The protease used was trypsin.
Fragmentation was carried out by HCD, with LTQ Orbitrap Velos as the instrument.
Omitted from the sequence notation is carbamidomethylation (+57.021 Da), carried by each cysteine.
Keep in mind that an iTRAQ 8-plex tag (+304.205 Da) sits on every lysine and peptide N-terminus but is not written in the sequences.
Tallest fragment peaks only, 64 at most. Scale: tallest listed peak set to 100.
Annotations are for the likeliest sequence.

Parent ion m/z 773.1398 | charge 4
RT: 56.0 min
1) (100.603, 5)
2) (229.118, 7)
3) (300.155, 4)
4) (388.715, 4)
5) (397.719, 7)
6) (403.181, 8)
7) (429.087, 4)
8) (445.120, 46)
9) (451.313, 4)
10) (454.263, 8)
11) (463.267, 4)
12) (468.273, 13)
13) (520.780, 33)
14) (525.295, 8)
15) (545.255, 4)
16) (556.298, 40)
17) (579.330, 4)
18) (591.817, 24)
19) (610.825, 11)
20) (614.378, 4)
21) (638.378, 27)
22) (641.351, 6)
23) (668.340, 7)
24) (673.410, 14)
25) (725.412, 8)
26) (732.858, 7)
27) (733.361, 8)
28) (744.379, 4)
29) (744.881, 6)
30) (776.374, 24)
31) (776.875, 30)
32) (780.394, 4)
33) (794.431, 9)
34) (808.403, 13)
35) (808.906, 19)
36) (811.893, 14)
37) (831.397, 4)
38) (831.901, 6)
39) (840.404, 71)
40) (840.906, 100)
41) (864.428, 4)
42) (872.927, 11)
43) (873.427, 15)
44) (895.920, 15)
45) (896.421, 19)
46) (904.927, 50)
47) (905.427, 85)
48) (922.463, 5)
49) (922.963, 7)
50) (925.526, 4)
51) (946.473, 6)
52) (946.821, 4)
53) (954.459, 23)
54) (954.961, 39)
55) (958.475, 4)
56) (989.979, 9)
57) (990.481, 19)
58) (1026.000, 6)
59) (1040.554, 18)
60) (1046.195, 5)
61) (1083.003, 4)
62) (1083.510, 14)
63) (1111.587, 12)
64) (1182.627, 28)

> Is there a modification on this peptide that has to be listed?
Yes, this peptide carries oxidation on M17.

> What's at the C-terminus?
R, arginine.

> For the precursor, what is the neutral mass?
Take the m/z, subtract 1.00728, multiply what remains by 4, and you get 3088.530 Da.

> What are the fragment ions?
[(673.410, "y6"), (610.825, "y11²⁺"), (668.340, "y12²⁺"), (732.858, "y13²⁺"), (776.374, "y14²⁺"), (811.893, "y15²⁺"), (840.404, "y16²⁺"), (904.927, "y17²⁺"), (954.459, "y18²⁺"), (989.979, "y19²⁺"), (1083.003, "y21²⁺"), (468.273, "b1"), (525.295, "b2"), (638.378, "b3"), (725.412, "b4"), (925.526, "b6"), (1040.554, "b7"), (1111.587, "b8"), (1182.627, "b9"), (744.379, "y14-CH4SO²⁺"), (808.403, "y16-CH4SO²⁺"), (831.397, "y16-H2O²⁺"), (872.927, "y17-CH4SO²⁺"), (895.920, "y17-H2O²⁺"), (896.421, "y17-NH3²⁺"), (922.463, "y18-CH4SO²⁺"), (794.431, "b5-H2O"), (300.155, "int LDA"), (403.181, "int SSLD"), (733.361, "y13²⁺ M+1"), (744.881, "y14-CH4SO²⁺ M+1"), (776.875, "y14²⁺ M+1"), (808.906, "y16-CH4SO²⁺ M+1"), (831.901, "y16-H2O²⁺ M+1"), (840.906, "y16²⁺ M+1"), (873.427, "y17-CH4SO²⁺ M+1"), (905.427, "y17²⁺ M+1"), (922.963, "y18-CH4SO²⁺ M+1"), (954.961, "y18²⁺ M+1"), (990.481, "y19²⁺ M+1")]

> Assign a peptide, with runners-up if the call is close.
YGISSLDAAVEGASEDM[+15.9949]SVVDAASLRR (high)

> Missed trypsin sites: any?
1, C-terminal to R26.